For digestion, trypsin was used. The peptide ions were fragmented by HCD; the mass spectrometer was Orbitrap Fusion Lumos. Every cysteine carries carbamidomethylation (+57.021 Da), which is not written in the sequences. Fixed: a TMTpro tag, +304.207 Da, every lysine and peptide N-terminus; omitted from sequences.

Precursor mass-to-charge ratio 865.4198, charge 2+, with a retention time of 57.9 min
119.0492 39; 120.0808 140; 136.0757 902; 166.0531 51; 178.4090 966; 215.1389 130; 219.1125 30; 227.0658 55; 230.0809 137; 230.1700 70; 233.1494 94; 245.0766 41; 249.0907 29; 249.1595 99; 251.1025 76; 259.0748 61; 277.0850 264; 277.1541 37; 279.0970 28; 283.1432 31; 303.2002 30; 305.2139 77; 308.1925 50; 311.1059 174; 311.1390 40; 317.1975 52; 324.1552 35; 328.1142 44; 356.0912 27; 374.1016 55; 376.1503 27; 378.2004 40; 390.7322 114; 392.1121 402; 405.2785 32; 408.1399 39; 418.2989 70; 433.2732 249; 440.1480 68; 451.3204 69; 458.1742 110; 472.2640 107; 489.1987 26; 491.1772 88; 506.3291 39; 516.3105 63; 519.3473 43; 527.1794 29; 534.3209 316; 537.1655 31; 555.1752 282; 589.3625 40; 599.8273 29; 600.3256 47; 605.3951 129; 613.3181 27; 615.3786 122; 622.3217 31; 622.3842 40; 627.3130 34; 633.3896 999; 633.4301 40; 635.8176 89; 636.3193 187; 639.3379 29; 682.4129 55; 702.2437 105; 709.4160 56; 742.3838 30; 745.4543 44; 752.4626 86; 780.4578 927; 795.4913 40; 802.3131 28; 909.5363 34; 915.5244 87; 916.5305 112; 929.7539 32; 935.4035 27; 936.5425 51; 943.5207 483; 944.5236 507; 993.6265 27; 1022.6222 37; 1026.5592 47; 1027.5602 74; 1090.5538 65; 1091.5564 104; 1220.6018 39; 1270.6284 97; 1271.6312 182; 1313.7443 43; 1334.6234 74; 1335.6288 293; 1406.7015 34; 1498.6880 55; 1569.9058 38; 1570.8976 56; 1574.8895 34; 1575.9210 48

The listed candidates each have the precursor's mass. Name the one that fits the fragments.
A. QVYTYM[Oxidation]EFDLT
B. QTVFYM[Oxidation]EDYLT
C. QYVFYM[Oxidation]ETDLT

B fits best.

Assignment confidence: high, 99%
Matched peaks:
233.1494: y2
433.2732: b1
534.3209: b2
633.3896: b3
780.4578: b4
943.5207: b5
1090.5538: b6
1334.6234: b8
215.1389: y2-H2O
378.2004: y3-H2O
516.3105: b2-H2O
615.3786: b3-H2O
1026.5592: b6-CH4SO
1270.6284: b8-CH4SO
405.2785: a1
506.3291: a2
605.3951: a3
752.4626: a4
915.5244: a5
227.0658: int(ED-H2O)
245.0766: int(ED)
249.0907: int(M[Oxidation]E-CO)
249.1595: int(YL-CO)
251.1025: int(DY-CO)
259.0748: int(M[Oxidation]E-H2O)
277.0850: int(M[Oxidation]E)
277.1541: int(YL)
279.0970: int(DY)
283.1432: int(FY-CO)
311.1059: int(YM[Oxidation])
311.1390: int(FY)
374.1016: int(M[Oxidation]ED-H2O)
392.1121: int(M[Oxidation]ED)
408.1399: int(EDY)
440.1480: int(YM[Oxidation]E)
458.1742: int(FYM[Oxidation])
555.1752: int(YM[Oxidation]ED)
120.0808: F immonium
136.0757: Y immonium
305.2139: intact tag
944.5236: b5 13C